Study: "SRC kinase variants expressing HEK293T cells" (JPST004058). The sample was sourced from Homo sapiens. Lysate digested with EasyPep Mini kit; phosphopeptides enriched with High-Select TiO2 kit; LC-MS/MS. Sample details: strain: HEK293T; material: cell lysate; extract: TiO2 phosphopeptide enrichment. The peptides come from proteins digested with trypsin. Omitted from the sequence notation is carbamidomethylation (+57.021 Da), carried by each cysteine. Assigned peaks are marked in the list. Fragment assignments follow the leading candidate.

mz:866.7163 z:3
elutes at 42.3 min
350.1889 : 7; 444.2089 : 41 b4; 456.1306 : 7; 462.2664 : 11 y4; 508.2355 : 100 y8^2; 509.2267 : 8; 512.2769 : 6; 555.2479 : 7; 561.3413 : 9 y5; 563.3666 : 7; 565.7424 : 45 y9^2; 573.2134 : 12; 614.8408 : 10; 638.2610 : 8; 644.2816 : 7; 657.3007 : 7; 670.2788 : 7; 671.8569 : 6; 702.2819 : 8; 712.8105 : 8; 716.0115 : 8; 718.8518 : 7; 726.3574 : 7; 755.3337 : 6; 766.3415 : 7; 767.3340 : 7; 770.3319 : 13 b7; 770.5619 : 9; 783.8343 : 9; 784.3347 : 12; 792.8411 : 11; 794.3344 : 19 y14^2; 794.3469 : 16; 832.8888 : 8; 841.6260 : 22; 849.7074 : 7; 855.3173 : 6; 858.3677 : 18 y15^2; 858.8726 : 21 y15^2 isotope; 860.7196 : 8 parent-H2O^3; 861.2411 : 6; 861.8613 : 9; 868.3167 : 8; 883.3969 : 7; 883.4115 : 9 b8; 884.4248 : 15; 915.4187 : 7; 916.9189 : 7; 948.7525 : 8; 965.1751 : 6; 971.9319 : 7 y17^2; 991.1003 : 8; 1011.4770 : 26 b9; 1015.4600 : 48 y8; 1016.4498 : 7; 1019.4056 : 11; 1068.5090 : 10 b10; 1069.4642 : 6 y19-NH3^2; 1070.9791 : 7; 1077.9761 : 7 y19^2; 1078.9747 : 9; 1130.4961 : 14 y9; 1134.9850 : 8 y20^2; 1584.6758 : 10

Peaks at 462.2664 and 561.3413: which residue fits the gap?
The residue matching the gap of 99.0749 is valine (V), residue mass 99.0684.

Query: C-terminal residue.
Arginine (R).

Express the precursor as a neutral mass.
2597.127 Da; that is (m/z − 1.00728) times 3.

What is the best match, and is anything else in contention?
TDLNPDNLQGGDDLDPNY(ph)VLSSR - 0.99

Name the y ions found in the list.
y4, y5, y8, y9, y14, y15, y17, y19 and y20.